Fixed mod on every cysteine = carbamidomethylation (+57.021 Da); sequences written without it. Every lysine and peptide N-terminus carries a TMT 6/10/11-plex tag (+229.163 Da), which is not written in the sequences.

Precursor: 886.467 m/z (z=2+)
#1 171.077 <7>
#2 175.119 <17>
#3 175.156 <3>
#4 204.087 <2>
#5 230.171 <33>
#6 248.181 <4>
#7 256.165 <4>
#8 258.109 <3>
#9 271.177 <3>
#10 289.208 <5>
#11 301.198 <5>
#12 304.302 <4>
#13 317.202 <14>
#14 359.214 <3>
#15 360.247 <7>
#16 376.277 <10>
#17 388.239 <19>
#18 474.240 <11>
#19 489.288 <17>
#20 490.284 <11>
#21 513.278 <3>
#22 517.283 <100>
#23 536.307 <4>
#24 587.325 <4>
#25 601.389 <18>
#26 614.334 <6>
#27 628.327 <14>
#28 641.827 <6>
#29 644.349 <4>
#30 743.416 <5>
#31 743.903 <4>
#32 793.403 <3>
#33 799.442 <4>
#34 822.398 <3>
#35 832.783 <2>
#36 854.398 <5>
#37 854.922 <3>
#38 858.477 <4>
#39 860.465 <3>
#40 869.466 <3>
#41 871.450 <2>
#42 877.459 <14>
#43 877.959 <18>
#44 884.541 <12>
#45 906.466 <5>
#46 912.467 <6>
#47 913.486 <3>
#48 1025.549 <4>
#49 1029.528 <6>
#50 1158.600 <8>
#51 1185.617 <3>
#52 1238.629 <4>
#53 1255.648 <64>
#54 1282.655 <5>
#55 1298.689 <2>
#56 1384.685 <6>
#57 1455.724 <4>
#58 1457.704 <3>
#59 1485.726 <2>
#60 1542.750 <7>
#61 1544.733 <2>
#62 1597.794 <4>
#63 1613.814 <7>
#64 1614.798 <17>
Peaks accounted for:
y1 175.119
intact tag 230.171
int(QE) 258.109
y2-NH3 271.177
a1 289.208
b1 317.202
a2 360.247
b2 388.239
a3 489.288
y4 490.284
b3 517.283
b4 614.334
y11++ 628.327
y7 860.465
parent-H2O++ 877.459
parent-NH3++ 877.959
b7 912.467
b8 1025.549
y10 1158.600
y11-NH3 1238.629
y11 1255.648
b10 1282.655
y12 1384.685
y13 1455.724
b13 1597.794
Candidate peptides:
  SAEPPSNIQEMALR, 99%
Modified residues: only the fixed ones; Chemical formula: C72[13C]4H127N20[15N]O25S; Calculated mass: 1770.9137 Da; Explained intensity: 66%; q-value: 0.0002; Residues whose order the peaks leave open: P5-N7, Q9-E10, M11-L13

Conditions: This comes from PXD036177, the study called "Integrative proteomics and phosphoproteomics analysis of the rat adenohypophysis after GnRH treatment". Sample: Rattus norvegicus. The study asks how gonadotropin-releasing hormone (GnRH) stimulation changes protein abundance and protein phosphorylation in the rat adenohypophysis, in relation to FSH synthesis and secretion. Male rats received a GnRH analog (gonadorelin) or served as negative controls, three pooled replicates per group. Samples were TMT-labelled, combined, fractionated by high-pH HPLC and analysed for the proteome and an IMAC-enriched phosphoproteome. The sample: material: adenohypophysis; multiplexed conditions: negative control and GnRH (gonadorelin) treated. The proteins were cleaved with trypsin. Fragmentation: HCD; instrument: Q Exactive HF.